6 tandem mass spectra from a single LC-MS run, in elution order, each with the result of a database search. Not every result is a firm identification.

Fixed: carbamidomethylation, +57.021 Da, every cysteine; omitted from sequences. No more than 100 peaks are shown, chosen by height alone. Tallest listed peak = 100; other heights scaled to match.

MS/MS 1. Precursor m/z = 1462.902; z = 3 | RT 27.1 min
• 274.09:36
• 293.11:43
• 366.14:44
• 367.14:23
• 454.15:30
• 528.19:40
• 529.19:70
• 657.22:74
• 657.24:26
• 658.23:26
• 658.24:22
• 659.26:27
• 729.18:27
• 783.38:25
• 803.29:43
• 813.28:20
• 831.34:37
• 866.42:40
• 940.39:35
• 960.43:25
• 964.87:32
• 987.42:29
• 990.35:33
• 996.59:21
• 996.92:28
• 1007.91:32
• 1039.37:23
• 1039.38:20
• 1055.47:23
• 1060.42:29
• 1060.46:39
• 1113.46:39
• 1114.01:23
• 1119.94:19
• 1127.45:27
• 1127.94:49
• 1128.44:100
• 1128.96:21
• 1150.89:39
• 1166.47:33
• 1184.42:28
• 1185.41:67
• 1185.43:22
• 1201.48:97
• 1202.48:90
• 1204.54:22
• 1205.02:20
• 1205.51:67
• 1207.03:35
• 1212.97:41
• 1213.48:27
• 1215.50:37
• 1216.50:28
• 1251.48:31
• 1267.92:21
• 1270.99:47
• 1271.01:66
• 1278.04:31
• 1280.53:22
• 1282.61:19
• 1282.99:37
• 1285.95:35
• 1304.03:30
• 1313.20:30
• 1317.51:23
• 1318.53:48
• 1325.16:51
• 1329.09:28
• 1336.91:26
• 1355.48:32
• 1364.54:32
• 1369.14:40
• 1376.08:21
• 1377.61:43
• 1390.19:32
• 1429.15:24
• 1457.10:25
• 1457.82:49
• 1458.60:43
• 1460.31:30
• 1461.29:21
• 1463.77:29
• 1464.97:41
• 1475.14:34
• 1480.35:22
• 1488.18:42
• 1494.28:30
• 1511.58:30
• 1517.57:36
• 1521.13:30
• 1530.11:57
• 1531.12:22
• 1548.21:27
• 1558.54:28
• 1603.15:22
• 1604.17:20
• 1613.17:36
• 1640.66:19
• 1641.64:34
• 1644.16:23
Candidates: no peptide assigned
Neutral mass: 4385.684 Da

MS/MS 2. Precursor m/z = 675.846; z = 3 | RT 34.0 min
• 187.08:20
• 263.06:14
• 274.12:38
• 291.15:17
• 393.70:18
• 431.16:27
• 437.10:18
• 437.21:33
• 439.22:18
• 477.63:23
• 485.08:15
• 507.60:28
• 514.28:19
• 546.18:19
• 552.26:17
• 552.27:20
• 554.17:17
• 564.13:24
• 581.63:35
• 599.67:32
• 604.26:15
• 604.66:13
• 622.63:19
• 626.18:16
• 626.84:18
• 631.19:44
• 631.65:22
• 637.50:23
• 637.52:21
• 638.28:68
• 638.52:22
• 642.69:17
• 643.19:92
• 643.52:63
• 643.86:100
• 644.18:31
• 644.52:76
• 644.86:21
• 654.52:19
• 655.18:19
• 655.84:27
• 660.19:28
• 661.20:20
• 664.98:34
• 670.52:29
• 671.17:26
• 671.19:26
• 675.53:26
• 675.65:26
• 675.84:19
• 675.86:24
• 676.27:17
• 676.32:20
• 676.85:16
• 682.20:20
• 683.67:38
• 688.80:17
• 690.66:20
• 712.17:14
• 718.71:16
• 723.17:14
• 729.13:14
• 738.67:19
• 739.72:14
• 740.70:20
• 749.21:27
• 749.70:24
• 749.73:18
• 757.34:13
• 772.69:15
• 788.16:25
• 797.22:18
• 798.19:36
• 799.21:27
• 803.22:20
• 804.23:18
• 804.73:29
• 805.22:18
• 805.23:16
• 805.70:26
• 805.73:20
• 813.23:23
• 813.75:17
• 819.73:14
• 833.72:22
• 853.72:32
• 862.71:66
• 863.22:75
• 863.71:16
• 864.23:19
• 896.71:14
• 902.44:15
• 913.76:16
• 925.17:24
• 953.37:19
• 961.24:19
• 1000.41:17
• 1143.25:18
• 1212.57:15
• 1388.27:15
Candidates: unassigned
Neutral mass: 2024.516 Da

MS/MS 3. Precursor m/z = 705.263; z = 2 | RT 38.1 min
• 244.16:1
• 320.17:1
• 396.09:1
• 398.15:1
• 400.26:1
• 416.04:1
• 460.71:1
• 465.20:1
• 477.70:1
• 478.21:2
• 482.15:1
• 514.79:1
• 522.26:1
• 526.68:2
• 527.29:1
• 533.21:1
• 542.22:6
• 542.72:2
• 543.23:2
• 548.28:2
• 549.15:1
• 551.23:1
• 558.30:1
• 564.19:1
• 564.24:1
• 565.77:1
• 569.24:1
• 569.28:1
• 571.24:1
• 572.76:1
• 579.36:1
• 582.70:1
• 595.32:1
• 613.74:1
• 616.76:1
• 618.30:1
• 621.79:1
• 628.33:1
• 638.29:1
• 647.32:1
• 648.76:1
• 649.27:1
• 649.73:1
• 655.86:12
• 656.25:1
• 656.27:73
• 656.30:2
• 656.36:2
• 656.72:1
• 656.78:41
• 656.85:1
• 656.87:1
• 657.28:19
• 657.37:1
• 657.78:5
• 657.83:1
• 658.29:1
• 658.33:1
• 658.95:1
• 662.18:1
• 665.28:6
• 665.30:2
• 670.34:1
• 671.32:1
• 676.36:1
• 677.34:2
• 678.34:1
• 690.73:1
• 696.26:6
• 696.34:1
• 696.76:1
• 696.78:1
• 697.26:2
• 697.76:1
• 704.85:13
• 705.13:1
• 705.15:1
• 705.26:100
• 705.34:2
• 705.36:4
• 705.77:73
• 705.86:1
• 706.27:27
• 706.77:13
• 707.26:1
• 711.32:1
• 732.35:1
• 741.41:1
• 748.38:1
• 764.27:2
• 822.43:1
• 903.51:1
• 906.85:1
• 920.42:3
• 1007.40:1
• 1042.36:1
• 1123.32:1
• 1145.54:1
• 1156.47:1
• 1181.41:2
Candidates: unassigned
Neutral mass: 1408.511 Da

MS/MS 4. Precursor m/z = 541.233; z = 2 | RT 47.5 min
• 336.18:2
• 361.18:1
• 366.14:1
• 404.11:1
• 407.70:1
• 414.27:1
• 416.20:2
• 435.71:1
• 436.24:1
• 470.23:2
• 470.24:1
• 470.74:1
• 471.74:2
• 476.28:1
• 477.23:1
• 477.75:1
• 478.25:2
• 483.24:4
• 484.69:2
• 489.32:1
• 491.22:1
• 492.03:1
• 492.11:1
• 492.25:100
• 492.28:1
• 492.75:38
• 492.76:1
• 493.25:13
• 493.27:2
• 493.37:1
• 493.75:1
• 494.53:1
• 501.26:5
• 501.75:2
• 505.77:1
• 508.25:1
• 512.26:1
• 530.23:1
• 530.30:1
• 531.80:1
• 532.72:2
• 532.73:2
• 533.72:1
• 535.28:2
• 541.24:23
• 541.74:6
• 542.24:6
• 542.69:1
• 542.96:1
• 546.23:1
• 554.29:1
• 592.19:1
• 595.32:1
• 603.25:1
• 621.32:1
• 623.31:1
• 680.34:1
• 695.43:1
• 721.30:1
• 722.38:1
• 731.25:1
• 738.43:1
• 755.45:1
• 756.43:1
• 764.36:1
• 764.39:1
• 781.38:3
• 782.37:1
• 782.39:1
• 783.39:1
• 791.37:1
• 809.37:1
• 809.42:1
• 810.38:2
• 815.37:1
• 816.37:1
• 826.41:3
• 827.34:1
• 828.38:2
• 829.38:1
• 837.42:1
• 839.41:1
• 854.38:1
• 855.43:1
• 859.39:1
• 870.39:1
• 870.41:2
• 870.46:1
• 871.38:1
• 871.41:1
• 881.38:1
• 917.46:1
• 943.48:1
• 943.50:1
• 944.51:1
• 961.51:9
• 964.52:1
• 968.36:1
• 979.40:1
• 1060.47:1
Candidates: no peptide assigned
Neutral mass: 1080.451 Da

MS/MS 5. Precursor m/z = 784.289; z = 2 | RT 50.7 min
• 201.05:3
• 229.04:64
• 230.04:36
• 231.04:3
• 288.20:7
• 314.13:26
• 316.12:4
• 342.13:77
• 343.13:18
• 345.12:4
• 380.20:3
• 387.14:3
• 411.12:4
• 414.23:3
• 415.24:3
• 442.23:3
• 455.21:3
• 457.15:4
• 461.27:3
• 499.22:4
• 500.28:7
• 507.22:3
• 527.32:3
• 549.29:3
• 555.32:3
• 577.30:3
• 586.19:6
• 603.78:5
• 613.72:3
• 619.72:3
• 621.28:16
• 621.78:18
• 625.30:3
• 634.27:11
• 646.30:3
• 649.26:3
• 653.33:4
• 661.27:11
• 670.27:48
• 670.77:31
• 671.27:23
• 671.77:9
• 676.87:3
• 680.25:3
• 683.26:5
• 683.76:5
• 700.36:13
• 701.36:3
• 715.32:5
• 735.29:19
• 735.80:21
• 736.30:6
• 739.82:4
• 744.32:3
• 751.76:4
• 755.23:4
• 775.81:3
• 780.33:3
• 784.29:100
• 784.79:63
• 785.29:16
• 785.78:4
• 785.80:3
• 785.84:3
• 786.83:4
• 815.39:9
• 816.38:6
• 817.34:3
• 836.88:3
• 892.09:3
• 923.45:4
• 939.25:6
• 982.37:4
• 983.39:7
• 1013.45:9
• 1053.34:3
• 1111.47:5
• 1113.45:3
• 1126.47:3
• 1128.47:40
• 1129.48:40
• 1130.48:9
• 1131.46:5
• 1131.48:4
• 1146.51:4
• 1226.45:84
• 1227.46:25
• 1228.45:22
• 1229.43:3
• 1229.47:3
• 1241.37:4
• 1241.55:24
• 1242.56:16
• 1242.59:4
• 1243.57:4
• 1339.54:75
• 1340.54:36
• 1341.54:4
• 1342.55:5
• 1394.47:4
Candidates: no confident match
Neutral mass: 1566.563 Da

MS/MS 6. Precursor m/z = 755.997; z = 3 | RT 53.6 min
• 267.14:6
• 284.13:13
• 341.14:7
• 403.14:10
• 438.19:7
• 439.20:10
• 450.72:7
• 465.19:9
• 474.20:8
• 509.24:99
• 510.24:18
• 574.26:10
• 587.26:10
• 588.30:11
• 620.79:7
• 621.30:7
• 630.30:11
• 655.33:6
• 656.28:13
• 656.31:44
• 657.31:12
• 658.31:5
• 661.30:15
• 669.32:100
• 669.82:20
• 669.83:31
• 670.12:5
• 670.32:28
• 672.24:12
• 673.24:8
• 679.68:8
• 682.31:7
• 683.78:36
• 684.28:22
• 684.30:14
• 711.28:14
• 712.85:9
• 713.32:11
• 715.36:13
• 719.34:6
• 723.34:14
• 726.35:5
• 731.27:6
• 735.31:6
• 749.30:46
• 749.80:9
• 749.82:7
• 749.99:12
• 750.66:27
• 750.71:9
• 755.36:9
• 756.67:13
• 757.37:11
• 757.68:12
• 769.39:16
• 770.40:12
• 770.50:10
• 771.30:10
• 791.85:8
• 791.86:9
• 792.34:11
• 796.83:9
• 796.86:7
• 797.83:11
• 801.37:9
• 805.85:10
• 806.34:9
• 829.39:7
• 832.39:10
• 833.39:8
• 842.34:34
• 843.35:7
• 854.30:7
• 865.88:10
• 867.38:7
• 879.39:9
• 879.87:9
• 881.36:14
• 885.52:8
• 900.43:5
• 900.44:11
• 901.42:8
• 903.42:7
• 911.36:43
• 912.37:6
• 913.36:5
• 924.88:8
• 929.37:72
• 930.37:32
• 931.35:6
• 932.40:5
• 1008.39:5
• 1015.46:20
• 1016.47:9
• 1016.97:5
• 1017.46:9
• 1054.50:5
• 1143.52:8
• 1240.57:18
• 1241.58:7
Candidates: not identified
Neutral mass: 2264.969 Da

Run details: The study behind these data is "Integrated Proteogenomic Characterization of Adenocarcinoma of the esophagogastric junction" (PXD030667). The sample under study is from Homo sapiens. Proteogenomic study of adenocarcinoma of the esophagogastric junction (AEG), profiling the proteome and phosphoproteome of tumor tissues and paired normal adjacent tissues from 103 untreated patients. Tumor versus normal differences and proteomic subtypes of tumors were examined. Tissue ground in liquid nitrogen, Triton X-100 lysis, TCA precipitation, trypsin digestion; IMAC phosphopeptide enrichment for phosphoproteome; nanoElute nanoLC on 25 cm C18 column, timsTOF Pro in PASEF mode. Digestion enzyme: trypsin.